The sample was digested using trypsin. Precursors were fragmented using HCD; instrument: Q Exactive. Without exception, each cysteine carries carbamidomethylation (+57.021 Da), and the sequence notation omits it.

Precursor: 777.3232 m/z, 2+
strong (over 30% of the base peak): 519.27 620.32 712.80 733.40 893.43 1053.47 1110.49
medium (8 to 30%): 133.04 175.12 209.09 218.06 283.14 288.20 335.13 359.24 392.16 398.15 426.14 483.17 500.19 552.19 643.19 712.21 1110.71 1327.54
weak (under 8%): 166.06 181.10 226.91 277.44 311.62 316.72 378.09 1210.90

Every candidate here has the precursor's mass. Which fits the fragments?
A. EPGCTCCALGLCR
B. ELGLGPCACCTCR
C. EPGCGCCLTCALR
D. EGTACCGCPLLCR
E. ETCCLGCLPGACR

EPGCGCCLTCALR, labeled C.

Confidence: near certain
Marked peaks:
133.04 immonium C(cam)
175.12 y1
209.09 b2-H2O
218.06 int GC
288.20 y2
359.24 y3
378.09 int CGC
426.14 b4-H2O
483.17 b5-H2O
519.27 y4
620.32 y5
643.19 b6-H2O
712.80 y12++
733.40 y6
893.43 y7
1053.47 y8
1110.49 y9
1327.54 y11